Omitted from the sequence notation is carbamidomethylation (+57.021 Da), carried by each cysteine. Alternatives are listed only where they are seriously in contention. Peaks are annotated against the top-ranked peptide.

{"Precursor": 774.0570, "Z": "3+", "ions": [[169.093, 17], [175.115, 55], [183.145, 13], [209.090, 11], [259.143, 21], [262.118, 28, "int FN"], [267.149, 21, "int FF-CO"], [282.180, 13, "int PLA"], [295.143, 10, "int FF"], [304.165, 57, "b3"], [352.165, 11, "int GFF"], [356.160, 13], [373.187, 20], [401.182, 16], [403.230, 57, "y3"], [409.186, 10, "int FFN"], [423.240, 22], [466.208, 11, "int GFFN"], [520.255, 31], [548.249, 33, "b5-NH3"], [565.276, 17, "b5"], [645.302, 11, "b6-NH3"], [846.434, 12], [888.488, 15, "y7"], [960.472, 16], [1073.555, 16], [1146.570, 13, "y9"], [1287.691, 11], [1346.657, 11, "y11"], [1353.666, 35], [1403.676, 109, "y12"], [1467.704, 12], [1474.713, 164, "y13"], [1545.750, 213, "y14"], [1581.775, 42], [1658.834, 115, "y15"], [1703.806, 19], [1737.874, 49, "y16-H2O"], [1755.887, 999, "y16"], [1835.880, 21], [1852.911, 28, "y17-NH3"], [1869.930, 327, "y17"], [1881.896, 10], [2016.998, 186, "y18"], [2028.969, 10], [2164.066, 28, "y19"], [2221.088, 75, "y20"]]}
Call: VGFFNPLAAGAEEETRLDLDR
ID confidence: very high, 99%
PTMs: none; Chemical formula: C102H158N28O34; Calculated mass: 2319.1495 Da; Precursor mass error: -0.2 ppm; Matched intensity: 86%; Backbone bonds with an ion: 13 of 20; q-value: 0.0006; Protein: Small ribosomal subunit protein bS16 (rpsP, A0AAW6SCC6); Measured neutral mass: 2319.149 Da; Residues the ladder does not order: A11-E12, T15-D18, L19-R21

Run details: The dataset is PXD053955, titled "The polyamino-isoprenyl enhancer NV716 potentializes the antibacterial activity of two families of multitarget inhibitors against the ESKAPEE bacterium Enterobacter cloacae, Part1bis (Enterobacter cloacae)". Sample species: Enterobacter cloacae. The proteins underwent trypsin digestion. The instrument in this experiment was Q Exactive Plus. Note that fragments of known charge are reported as if singly charged.